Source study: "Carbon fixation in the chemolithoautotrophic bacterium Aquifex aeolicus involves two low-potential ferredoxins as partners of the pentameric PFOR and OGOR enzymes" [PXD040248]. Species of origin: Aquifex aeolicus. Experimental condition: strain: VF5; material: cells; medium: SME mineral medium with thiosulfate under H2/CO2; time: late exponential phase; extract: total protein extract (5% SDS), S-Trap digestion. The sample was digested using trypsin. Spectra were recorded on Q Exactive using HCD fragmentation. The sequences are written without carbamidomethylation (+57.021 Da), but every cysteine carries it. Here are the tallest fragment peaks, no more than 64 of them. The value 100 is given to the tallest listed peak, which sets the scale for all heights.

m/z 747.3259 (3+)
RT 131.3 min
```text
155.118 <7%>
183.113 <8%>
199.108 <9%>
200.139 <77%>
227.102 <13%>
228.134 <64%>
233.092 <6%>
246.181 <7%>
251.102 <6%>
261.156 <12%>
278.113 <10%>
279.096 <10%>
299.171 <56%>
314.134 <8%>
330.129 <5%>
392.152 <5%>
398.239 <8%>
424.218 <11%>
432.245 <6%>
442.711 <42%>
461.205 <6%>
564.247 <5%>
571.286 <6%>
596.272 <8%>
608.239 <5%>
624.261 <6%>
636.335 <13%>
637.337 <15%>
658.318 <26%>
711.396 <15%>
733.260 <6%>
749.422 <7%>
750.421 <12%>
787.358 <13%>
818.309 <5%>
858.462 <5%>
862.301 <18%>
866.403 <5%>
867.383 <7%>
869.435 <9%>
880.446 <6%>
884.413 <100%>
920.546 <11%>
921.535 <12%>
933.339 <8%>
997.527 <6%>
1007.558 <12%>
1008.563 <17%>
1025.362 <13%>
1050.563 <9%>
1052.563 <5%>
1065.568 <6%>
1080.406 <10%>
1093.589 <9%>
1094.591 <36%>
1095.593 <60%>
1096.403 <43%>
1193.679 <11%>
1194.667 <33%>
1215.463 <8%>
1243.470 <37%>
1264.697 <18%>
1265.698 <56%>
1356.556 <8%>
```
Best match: YDADMHEYAFLPESFYNK, 0.99
Chemical formula: C104H138N22O32S; Calculated mass: 2238.9568 Da; Precursor mass error: -0.4 ppm; Share of listed intensity explained: 35%; Bond coverage: 12 of 17; Protein match: Polyamine aminopropyltransferase 1 (speE1, O66473); Location: 255-272; Organism: Aquifex aeolicus; Precursor neutral mass: 2238.956 Da; Residues whose order the peaks leave open: Y1-D2, A3-H6, N17-K18
Ion assignments: {"251.102": "a2", "261.156": "y2", "279.096": "b2", "314.134": "int(PES)", "424.218": "y3", "442.711": "y7^2", "461.205": "int(PESF)", "571.286": "y4", "624.261": "int(PESFY)", "658.318": "y5", "733.260": "b6", "787.358": "y6", "862.301": "b7", "866.403": "y7-18", "867.383": "y7-17", "884.413": "y7", "1025.362": "b8", "1096.403": "b9", "1243.470": "b10", "1356.556": "b11"}